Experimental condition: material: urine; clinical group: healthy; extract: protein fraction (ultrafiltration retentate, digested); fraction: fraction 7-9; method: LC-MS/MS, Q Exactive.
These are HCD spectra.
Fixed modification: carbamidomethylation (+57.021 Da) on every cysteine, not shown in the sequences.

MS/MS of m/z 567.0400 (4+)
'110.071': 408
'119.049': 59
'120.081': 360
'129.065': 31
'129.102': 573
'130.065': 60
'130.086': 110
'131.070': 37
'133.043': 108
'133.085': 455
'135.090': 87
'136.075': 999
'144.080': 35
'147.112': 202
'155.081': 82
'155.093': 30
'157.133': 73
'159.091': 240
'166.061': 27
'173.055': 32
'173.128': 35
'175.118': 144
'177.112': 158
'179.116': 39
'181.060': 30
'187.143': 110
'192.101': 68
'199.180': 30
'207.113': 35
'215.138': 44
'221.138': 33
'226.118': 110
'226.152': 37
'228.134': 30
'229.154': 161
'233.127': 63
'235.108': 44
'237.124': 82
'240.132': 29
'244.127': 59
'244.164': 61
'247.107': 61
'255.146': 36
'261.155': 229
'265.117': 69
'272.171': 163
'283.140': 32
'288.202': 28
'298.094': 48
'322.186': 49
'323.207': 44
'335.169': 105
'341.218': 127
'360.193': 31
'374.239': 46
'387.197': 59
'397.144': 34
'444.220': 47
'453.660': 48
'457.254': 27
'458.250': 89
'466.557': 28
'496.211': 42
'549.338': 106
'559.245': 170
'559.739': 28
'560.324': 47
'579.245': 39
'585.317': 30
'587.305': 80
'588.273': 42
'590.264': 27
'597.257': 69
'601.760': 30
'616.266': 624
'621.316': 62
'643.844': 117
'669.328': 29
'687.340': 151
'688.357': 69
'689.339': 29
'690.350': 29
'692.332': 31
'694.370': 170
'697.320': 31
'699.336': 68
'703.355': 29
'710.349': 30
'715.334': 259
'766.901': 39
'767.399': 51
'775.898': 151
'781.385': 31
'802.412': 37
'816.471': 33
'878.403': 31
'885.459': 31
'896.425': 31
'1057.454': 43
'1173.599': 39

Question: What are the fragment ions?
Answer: 147.112 (y1 +K) | 261.155 (y2 +N) | 374.239 (y3 +I) | 816.471 (y6 +KQW) | 1173.599 (y9 +NNE) | 587.305 (y9^2) | 643.844 (y10^2 +L) | 694.370 (y11^2 +T) | 775.898 (y12^2 +Y) | 387.197 (b3 +RTE) | 444.220 (b4 +G) | 559.245 (b5 +D) | 616.266 (b6 +G) | 715.334 (b7 +V) | 878.403 (b8 +Y) | 129.102 (y1-H2O) | 130.086 (y1-NH3) | 244.127 (y2-NH3) | 766.901 (y12-H2O^2) | 697.320 (b7-H2O) | 588.273 (a6) | 687.340 (a7) | 136.075 (immonium Y) | 159.091 (immonium W) | 767.399 (y12-H2O^2 M+1)

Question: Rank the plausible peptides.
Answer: RTEGDGVYTLNNEKQWINK - near certain, 99%

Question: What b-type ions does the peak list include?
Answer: b3, b4, b5, b6, b7 and b8.

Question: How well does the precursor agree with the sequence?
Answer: The calculated m/z is 567.0369, so the error is +5.4 ppm.

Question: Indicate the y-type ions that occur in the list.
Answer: y1, y2, y3, y6, y9, y10, y11 and y12.

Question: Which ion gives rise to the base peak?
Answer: The signal at m/z 136.075 corresponds to immonium Y, namely the immonium ion of tyrosine.